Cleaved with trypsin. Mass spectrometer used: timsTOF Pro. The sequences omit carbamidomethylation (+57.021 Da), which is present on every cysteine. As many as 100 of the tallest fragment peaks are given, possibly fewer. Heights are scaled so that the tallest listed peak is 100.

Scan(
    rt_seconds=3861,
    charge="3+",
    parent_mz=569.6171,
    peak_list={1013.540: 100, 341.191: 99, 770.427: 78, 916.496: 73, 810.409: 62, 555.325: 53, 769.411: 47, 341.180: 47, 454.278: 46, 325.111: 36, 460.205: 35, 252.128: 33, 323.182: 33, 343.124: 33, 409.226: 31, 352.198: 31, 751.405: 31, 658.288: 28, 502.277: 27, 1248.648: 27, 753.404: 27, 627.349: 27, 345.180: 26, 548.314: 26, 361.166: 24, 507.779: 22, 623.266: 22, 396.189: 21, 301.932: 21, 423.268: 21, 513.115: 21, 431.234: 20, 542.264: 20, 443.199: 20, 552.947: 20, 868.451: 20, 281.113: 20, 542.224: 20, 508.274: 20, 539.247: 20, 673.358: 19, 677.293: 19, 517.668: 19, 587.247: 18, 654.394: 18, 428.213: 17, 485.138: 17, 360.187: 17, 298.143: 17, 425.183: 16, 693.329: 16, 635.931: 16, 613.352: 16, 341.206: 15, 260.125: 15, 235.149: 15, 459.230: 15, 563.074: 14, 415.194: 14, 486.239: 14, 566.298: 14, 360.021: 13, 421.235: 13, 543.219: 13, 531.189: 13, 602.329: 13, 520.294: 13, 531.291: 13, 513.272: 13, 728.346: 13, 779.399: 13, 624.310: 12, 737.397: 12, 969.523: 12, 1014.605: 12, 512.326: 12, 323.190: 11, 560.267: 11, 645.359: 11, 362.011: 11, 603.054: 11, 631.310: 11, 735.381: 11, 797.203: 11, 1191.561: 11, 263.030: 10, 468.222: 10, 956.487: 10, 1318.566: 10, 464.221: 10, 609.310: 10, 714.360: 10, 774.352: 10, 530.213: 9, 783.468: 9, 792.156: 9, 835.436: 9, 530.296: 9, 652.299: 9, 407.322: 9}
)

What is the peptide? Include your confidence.
DGSTVYAPFDVTLHGK, probability 99%

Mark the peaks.
y3-H2O (323.18); y3 (341.19); b4-H2O (343.12); GSTV internal (345.18); TLH internal (352.20); y4 (454.28); b5 (460.21); y5 (555.33); b6 (623.27); y6 (654.39); PFDVTL internal (673.36); y7-H2O (751.41); y7 (769.41); y8 (916.50); y9 (1013.54)

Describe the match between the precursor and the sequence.
The error is -1.0 ppm, given a calculated m/z of 569.6177.